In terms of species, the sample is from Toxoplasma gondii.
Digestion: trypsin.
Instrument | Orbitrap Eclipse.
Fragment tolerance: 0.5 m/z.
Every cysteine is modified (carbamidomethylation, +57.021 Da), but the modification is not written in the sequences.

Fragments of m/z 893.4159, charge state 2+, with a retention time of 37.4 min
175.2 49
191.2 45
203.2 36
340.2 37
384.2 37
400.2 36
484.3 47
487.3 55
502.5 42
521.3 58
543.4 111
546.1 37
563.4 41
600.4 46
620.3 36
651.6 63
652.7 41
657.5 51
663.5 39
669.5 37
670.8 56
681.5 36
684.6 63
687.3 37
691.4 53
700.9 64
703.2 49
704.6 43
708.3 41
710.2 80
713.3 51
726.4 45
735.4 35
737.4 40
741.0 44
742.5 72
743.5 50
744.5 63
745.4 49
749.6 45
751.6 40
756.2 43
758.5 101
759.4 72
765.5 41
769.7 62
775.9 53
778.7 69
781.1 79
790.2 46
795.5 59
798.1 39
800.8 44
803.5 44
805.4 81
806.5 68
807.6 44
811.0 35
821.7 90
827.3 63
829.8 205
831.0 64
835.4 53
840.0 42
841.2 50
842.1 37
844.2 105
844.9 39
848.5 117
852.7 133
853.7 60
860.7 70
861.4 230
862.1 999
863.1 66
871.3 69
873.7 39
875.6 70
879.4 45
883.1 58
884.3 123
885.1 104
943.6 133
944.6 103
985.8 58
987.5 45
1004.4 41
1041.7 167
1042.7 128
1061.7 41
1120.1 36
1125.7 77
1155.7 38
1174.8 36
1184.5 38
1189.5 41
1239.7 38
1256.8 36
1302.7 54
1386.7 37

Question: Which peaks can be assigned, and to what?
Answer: y1 (175.2) | y4 (400.2) | y5 (487.3) | y7 (691.4) | y9 (943.6) | y11 (1189.5) | y12 (1302.7) | y15^2 (821.7) | b5 (484.3) | b7 (744.5) | b13 (1386.7) | b7-H2O (726.4) | precursor-H2O^2 (884.3) | y9 13C (944.6)

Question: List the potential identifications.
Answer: SGPLEIM(+15.99)VHDGM(+15.99)SPGAR
Probability correct: 0.99

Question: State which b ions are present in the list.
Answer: b5, b7 and b13.

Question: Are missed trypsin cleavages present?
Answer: There are none.